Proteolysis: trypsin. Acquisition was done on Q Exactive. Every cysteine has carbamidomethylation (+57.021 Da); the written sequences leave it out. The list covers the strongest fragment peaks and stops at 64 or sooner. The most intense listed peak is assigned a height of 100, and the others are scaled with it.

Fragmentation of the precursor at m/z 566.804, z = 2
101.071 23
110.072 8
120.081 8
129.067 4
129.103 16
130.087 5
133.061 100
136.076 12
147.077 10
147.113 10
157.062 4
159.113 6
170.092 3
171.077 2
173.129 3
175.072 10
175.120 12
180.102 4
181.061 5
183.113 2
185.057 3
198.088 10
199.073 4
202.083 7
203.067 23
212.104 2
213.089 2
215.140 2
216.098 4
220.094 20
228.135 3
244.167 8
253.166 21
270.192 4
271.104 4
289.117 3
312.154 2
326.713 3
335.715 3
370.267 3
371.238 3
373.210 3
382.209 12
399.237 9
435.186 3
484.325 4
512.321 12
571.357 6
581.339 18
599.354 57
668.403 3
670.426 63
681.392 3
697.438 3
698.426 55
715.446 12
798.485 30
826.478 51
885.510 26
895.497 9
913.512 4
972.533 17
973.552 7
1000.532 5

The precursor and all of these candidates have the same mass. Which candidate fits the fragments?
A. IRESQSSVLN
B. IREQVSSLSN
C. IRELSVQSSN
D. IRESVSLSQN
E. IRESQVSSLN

C
Counting the matched b and y ions gives 4 for A, 6 for B, 10 for C, 4 for D and 4 for E.

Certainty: almost certain, 99%
Fragment annotation:
- imm Q, 101.071
- y1, 133.061
- internal-SS-CO, 147.077
- internal-SS-H2O, 157.062
- internal-SS, 175.072
- internal-QS-H2O, 198.088
- y2-H2O, 202.083
- y2-NH3, 203.067
- internal-QS, 216.098
- y2, 220.094
- internal-VQ, 228.135
- b2-NH3, 253.166
- b2, 270.192
- y3-H2O, 289.117
- a3, 371.238
- b3-NH3, 382.209
- b3, 399.237
- y4, 435.186
- a4, 484.325
- b4, 512.321
- a5, 571.357
- b5-H2O, 581.339
- b5, 599.354
- a6, 670.426
- b6-NH3, 681.392
- b6, 698.426
- a7, 798.485
- b7, 826.478
- b8-H2O, 895.497
- b8, 913.512